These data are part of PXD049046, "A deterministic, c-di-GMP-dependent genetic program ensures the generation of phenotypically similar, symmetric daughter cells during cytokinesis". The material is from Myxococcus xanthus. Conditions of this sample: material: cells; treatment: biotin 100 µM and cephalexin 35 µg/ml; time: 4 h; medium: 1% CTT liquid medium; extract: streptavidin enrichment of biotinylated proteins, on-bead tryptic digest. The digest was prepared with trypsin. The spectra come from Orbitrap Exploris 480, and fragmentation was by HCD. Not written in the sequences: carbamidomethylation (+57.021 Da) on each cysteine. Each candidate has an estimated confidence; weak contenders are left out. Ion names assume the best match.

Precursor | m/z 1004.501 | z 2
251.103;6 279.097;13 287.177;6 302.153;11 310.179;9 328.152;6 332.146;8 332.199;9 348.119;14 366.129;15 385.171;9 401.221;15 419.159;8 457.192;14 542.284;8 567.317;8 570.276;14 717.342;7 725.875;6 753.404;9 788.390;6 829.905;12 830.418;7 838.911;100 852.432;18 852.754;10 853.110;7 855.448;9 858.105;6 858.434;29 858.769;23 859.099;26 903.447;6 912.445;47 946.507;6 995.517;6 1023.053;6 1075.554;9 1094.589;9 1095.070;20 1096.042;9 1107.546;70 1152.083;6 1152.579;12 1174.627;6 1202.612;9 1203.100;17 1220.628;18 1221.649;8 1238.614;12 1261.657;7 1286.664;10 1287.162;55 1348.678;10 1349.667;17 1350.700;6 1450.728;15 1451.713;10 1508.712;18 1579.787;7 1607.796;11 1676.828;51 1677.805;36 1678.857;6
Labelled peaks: [(310.179, "y2 +YK"), (567.317, "y4 +KE"), (753.404, "y5 +W"), (1107.546, "y8 +PEQ"), (1220.628, "y9 +L"), (1349.667, "y10 +E"), (1450.728, "y11 +T"), (725.875, "y11^2"), (1579.787, "y12 +E"), (1676.828, "y13 +P"), (838.911, "y13^2"), (912.445, "y14^2 +F"), (332.199, "b3 +AIF"), (788.390, "b7"), (1202.612, "y9-18"), (717.342, "y11-17^2"), (829.905, "y13-18^2"), (830.418, "y13-17^2"), (903.447, "y14-18^2"), (1238.614, "b11-17"), (995.517, "precursor-18^2"), (328.152, "internal-PET"), (570.276, "internal-PETEL")]
Proposed peptide: AIFPETELPEQWKEYK, probability 0.90
Mods: none; Elemental formula: C95H138N20O28; Monoisotopic mass: 2006.9989 Da; Matched intensity: 46%; Backbone bonds with an ion: 10 of 15; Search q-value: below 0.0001; Species: Myxococcus xanthus; Neutral mass: 2006.987 Da; Stretches of unproven order: A1-I2, P9-Q11, K13-E14, Y15-K16